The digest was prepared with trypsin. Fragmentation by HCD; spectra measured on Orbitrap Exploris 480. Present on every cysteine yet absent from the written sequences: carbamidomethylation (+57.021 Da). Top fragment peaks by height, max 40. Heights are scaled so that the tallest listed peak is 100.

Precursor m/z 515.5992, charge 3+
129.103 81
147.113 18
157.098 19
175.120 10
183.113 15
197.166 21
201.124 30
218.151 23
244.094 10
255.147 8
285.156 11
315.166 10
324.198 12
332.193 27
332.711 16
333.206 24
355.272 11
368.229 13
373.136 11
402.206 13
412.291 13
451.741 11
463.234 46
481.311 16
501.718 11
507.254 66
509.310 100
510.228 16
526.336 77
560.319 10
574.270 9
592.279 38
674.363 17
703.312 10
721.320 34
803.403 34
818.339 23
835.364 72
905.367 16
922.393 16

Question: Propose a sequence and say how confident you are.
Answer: KILGNPSNEEMNAK (high, 99%)

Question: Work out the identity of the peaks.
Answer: y1-H2O (129.103) | y1 (147.113) | y2-NH3 (201.124) | y2 (218.151) | int(NE) (244.094) | int(LGN) (285.156) | y3-NH3 (315.166) | y3 (332.193) | b3 (355.272) | int(NEE) (373.136) | b4 (412.291) | y4 (463.234) | y9-NH3^2+ (501.718) | b5-NH3 (509.310) | y9^2+ (510.228) | b5 (526.336) | y5-H2O (574.270) | y5 (592.279) | y6-H2O (703.312) | y6 (721.320) | y7-NH3 (818.339) | y7 (835.364) | y8-NH3 (905.367) | y8 (922.393)

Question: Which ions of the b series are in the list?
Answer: b3, b4 and b5.

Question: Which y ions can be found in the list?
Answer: y1, y2, y3, y4, y5, y6, y7, y8 and y9.